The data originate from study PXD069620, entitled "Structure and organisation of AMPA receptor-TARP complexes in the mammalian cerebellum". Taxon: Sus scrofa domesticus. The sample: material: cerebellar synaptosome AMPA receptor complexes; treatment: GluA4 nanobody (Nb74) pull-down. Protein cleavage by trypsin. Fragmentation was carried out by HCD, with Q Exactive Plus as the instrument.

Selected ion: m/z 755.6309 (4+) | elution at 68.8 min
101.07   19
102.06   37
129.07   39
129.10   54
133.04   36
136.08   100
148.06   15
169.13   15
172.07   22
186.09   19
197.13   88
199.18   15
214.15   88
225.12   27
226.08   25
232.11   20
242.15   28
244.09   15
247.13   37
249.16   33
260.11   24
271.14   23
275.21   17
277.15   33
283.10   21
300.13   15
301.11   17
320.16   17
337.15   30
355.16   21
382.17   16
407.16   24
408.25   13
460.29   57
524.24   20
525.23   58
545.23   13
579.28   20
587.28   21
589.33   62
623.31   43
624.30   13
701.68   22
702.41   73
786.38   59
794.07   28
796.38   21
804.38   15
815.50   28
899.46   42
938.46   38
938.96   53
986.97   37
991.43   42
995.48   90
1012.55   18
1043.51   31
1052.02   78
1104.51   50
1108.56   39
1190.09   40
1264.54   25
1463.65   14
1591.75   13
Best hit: QIENGVYLINGQVKDEDC(cam)ELLEGQKK (prob. 0.99)
Mods: carbamidomethylation on C18; Theoretical neutral mass: 3018.4968 Da; Mass error: -0.8 ppm; Backbone bonds with an ion: 13 of 25; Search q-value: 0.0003
Fragment annotation:
| m/z | ion |
|---|---|
| 275.21 | y2 |
| 460.29 | y4 |
| 589.33 | y5 |
| 702.41 | y6 |
| 815.50 | y7 |
| 408.25 | y7^2 |
| 1463.65 | y12 |
| 1591.75 | y13 |
| 796.38 | y13^2 |
| 938.46 | y16^2 |
| 995.48 | y17^2 |
| 1052.02 | y18^2 |
| 701.68 | y18^3 |
| 1108.56 | y19^2 |
| 1190.09 | y20^2 |
| 242.15 | b2 |
| 804.38 | b7 |
| 129.10 | y1-H2O |
| 986.97 | y17-NH3^2 |
| 1043.51 | y18-NH3^2 |
| 225.12 | b2-NH3 |
| 524.24 | b5-H2O |
| 525.23 | b5-NH3 |
| 623.31 | b6-H2O |
| 624.30 | b6-NH3 |
| 786.38 | b7-H2O |
| 899.46 | b8-H2O |
| 1012.55 | b9-H2O |
| 101.07 | a1 |
| 214.15 | a2 |
| 172.07 | internal-NG |
| 186.09 | internal-GQ |
| 226.08 | internal-EN-H2O |
| 244.09 | internal-EN |
| 249.16 | internal-YL-CO |
| 271.14 | internal-NGV |
| 277.15 | internal-YL |
| 283.10 | internal-ENG-H2O |
| 300.13 | internal-NGQ |
| 301.11 | internal-ENG |
| 320.16 | internal-GVY |
| 102.06 | immonium E |
| 133.04 | immonium C(cam) |
| 136.08 | immonium Y |
| 938.96 | y16^2 M+1 |